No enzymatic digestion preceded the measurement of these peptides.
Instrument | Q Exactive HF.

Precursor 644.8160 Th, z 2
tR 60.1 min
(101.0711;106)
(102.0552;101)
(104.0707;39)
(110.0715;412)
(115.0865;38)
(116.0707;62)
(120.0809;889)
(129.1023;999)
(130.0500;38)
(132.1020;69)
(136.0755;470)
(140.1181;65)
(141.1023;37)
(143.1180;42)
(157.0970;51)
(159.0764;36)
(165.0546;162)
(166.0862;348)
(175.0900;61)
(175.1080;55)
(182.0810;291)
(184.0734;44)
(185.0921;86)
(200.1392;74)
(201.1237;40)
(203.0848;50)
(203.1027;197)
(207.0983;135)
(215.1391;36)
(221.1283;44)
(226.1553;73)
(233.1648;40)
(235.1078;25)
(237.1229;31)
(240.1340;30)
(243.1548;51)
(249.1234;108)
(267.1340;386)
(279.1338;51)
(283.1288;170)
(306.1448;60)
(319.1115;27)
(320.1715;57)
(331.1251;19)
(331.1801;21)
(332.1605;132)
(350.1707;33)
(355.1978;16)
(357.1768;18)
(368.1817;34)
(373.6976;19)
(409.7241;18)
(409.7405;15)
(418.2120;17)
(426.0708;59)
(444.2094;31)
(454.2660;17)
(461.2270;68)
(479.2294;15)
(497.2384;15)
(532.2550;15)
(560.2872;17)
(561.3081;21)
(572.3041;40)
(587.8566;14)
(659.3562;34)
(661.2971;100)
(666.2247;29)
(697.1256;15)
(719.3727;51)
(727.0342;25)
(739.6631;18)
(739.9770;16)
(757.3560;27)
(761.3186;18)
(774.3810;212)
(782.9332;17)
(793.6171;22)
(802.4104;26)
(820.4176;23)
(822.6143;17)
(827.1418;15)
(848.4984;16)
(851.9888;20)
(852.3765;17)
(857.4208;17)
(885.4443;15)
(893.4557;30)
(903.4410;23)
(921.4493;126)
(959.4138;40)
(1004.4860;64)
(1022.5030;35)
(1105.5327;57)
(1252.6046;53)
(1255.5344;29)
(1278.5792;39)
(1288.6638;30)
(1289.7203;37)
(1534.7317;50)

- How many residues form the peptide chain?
  Residues: 11.

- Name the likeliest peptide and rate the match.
  MAKSNELFTTF, 99%

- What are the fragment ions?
  102.0552	immonium E
120.0809	immonium F
166.0862	y1
175.0900	a2
203.0848	b2
249.1234	y2-H2O
267.1340	y2
331.1251	int. SNE
331.1801	b3
350.1707	y3-H2O
357.1768	int. NEL
368.1817	y3
418.2120	b4
444.2094	int. SNEL
461.2270	b8^2
497.2384	y4-H2O
532.2550	b5
661.2971	b6
757.3560	b7-NH3
774.3810	b7
893.4557	a8
903.4410	b8-H2O
921.4493	b8
1004.4860	b9-H2O
1022.5030	b9
1105.5327	b10-H2O